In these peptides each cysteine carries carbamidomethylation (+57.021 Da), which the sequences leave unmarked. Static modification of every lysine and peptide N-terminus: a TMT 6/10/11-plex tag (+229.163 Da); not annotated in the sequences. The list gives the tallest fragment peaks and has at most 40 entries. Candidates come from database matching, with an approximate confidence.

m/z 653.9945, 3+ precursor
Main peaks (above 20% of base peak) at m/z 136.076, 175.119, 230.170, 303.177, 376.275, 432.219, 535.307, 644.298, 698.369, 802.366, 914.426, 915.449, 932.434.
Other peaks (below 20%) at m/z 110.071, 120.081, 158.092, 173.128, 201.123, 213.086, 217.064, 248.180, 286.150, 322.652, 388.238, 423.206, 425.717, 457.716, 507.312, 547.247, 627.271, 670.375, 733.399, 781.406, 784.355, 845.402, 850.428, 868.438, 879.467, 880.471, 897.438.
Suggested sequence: TGFYM[+15.9949]SLIGTPDEQR, 0.99
Modifications: oxidation on M5
Share of listed intensity explained: 82%
Backbone bonds with an ion: 12 of 14
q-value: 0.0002
Observed mass: 1958.962 Da
Stretches of unproven order: T1-G2, G9-T10
Fragment assignments: [(698.369, "b4"), (535.307, "b3"), (802.366, "y7"), (136.076, "imm. Y"), (915.449, "y8"), (432.219, "y3"), (230.170, "intact tag"), (644.298, "y5"), (303.177, "y2"), (175.119, "y1"), (932.434, "b6"), (914.426, "b6-H2O"), (845.402, "b5"), (670.375, "a4"), (784.355, "y7-H2O"), (868.438, "b6-CH4SO"), (507.312, "a3"), (120.081, "imm. F"), (781.406, "b5-CH4SO"), (173.128, "SL-CO internal"), (388.238, "b2"), (627.271, "y5-NH3"), (322.652, "y5++"), (897.438, "y8-H2O"), (213.086, "PD internal"), (286.150, "y2-NH3"), (547.247, "y4"), (201.123, "SL internal"), (158.092, "y1-NH3")]

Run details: The sample was digested using trypsin.